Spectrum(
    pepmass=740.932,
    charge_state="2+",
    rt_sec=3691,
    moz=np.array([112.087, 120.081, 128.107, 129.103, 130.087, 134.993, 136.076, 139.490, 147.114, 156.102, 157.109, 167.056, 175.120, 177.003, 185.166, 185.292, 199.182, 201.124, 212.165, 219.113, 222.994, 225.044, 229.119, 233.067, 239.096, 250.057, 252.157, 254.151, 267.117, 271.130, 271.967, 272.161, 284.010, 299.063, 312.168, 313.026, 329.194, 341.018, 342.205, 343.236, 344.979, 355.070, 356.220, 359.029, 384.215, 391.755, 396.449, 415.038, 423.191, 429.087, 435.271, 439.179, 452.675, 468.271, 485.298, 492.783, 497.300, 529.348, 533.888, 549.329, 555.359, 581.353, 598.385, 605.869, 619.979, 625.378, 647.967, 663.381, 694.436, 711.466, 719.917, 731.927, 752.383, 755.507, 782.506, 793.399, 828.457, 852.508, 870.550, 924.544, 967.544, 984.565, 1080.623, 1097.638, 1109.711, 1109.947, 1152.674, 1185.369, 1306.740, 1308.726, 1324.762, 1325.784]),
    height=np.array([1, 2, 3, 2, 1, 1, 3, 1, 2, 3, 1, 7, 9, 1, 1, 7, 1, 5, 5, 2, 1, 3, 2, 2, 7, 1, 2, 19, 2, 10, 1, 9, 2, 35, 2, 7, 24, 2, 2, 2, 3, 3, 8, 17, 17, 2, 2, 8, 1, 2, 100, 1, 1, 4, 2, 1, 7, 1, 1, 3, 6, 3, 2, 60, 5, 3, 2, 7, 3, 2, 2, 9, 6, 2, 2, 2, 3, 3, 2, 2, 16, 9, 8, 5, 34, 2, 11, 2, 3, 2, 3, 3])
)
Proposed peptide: [Acetyl]-IDILDSALLRPGR (almost certain)
Calculated mass: 1479.8409 Da
Cleavages seen: 11 of 12
From protein: 26S proteasome regulatory subunit 8 (PSMC5, P62195)
Residues the ladder does not order: P11-G12
Explained peaks:
ion	m/z
Imm-R-NH3	112.087
a1	128.107
b1	156.102
y1-H2O	157.109
y1	175.120
int DI-CO	201.124
int DI	229.119
int SAL-H2O	254.151
b2	271.130
int SAL	272.161
y3-NH3	312.168
y3	329.194
int DIL	342.205
a3	356.220
b3	384.215
y7++	391.755
y8++	435.271
y4-NH3	468.271
y4	485.298
y9++	492.783
b4	497.300
y10++	549.329
y5-NH3	581.353
y5	598.385
y11++	605.869
y12++	663.381
y6-NH3	694.436
y6	711.466
parent-H2O++	731.927
b7-H2O	752.383
y7	782.506
y8-NH3	852.508
y9-NH3	967.544
y9	984.565
y10-NH3	1080.623
y10	1097.638
b10	1152.674
b12	1306.740
y12-NH3	1308.726

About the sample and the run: Species of origin: Homo sapiens. Cleaved with trypsin. Fragmented by HCD.